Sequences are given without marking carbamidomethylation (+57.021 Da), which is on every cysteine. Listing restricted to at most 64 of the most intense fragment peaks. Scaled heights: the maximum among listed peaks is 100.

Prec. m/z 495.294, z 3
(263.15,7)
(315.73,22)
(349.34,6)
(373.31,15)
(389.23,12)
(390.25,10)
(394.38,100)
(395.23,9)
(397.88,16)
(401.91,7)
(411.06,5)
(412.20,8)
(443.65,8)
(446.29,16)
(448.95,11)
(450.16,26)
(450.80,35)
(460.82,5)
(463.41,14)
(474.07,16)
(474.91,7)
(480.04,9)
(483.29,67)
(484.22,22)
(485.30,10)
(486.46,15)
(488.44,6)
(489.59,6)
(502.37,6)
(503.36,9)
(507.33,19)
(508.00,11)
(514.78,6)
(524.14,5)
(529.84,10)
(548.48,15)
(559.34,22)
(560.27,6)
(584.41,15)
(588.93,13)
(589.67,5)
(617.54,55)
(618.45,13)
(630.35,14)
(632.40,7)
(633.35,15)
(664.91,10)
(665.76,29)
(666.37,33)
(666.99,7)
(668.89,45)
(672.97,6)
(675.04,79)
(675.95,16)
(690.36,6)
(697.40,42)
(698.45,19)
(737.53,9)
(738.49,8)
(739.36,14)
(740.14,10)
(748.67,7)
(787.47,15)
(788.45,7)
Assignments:
389.23: y(3)+
502.37: y(4)+
559.34: y(5)+
690.36: y(6)+
787.47: y(7)+
394.38: y(7)++
450.80: y(8)++
584.41: b(6)+
697.40: b(7)+
349.34: b(7)++
397.88: b(8)++
463.41: b(9)++
548.48: b(11)++
560.27: y(5)+ isotope
698.45: b(7)+ isotope
788.45: y(7)+ isotope
Suggested sequence: KGGLVEIPMGLTLR - 0.90
PTMs: none
Share of listed intensity explained: 31%
Bonds covered: 6 of 13
Precursor neutral mass: 1482.860 Da
Residues the ladder does not order: K1-E6, T12-R14

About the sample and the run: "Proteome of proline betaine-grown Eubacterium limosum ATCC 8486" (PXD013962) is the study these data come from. Species: Eubacterium limosum. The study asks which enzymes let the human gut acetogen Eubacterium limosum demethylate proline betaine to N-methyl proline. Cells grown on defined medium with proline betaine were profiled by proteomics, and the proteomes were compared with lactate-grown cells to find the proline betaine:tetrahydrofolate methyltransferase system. Experimental condition: strain: ATCC 8486; material: cells; medium: defined medium with 50 mM proline betaine; treatment: growth substrate proline betaine. The protease here was trypsin. Recorded on Orbitrap Fusion. Fragment tolerance: 0.5 m/z.